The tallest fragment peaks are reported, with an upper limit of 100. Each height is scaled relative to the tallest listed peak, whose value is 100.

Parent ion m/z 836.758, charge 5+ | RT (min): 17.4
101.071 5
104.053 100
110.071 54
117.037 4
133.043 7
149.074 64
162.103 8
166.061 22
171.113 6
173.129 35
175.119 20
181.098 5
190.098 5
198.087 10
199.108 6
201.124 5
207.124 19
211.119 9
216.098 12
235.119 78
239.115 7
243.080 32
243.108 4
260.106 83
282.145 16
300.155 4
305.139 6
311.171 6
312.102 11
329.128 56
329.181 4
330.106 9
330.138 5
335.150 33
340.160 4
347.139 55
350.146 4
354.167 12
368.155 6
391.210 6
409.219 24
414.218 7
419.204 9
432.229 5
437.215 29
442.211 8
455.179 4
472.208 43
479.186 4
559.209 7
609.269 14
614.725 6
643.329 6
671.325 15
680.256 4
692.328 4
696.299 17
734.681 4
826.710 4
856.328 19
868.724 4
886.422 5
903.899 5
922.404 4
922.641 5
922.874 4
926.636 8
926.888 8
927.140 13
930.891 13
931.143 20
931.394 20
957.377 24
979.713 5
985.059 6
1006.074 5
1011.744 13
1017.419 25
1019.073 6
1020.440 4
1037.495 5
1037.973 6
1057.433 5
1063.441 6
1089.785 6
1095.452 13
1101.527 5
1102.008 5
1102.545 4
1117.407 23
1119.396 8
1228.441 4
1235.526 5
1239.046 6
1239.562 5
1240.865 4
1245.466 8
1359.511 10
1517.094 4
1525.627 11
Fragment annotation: y1 = 175.119, y2 = 335.150, y3 = 472.208, y4 = 609.269, y4++ = 305.139, y5 = 696.299, y6 = 856.328, y7 = 957.377, y8 = 1117.407, y8++ = 559.209, y9 = 1245.466, y10 = 1359.511, y10++ = 680.256, y24+++ = 985.059, y25++ = 1525.627, y25+++ = 1017.419, y27+++ = 1095.452, y31+++ = 1240.865, b2 = 260.106, b3 = 347.139, y3-NH3 = 455.179, y9-NH3 = 1228.441, y9-NH3++ = 614.725, y25-NH3++ = 1517.094, b2-NH3 = 243.080, b3-H2O = 329.128, b4-H2O = 442.211, internal PT-CO = 171.113, internal SL-CO = 173.129, internal PT-H2O = 181.098, internal QS-H2O = 198.087, internal PT = 199.108, internal SL = 201.124, internal HP-CO = 207.124, internal TH-CO = 211.119, internal QS = 216.098, internal HP = 235.119, internal TH = 239.115, internal NQ = 243.108, internal PTT-H2O = 282.145, internal PTT = 300.155, internal QSL-H2O = 311.171, internal QSL = 329.181, internal SNQ = 330.138, internal TTH = 340.160, internal PTTH = 437.215, internal PTTHPH = 671.325, imm Q = 101.071, imm M = 104.053, imm H = 110.071, imm C(cam) = 133.043
Proposed sequence: MQSLPTTHPHPHSSSRPQSHTSNQC(cam)NQC(cam)TC(cam)SHHC(cam)R
Estimated confidence: highly likely
Calculated mass: 4178.7595 Da; Share of listed intensity explained: 70%; Bonds covered: 16 of 34; Protein match: Nuclear transition protein 2 (Tnp2, P11378)

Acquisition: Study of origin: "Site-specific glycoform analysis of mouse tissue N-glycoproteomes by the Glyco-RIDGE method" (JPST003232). Organism: Mus musculus. The sample: material: testis. Proteins were cut into peptides with trypsin. Instrument used: LTQ Orbitrap Velos.